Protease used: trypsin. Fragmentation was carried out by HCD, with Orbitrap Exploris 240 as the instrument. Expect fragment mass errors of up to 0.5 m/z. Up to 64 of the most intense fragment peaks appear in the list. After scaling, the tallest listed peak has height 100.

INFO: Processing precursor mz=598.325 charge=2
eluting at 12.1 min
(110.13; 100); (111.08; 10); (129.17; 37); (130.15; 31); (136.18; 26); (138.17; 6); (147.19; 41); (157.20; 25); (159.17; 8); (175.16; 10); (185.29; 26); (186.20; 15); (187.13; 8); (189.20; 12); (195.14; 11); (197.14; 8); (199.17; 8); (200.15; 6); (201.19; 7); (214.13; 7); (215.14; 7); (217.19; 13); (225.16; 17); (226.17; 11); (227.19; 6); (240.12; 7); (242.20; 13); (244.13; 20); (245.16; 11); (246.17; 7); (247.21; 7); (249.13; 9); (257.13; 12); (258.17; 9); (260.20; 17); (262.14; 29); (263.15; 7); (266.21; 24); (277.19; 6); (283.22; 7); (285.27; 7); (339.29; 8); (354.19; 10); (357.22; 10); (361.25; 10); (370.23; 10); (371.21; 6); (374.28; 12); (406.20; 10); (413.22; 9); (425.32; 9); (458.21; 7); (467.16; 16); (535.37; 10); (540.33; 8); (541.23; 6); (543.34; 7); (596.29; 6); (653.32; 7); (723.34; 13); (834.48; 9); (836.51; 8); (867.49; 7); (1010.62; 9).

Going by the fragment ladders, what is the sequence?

Precursor m/z 598.325, charge 2+, neutral mass 1194.635 Da.

For the y series, read from the C-terminus and start from water plus a proton (19.018):
y1 147.19: +128.17 = K/Q
y2 260.20: +113.01 = L/I
y3 374.28: +114.08 = N
Taking the last y ion from MH+ leaves 821.36 = a gap (residues unknown)

Reading from the N-terminal end, the b series starts at a proton (1.007):
b2 225.16: +224.15 = a gap that may be H + S (this step gives no order)
b3 354.19: +129.03 = E
b4 467.16: +112.97 = L/I
b6 723.34: +256.18 = a mass that would fit K/Q + K/Q

Joining the ladders at b 723.34 and y 374.28: 99.03 = V

From these steps alone: {224.15}EL{256.18}VNL(K/Q). Mass does not tell L from I, so L stands for either.

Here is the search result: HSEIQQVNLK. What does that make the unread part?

- HS: calculated 224.091, observed 224.15
- QQ: calculated 256.117, observed 256.18
Calculated mass 1194.636 Da; observed 1194.635 Da.

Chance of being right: 0.99
Ion assignments: 147.19 = y1 | 260.20 = y2 | 374.28 = y3 | 225.16 = b2 | 354.19 = b3 | 467.16 = b4 | 723.34 = b6 | 129.17 = y1-H2O | 242.20 = y2-H2O | 357.22 = y3-NH3 | 197.14 = a2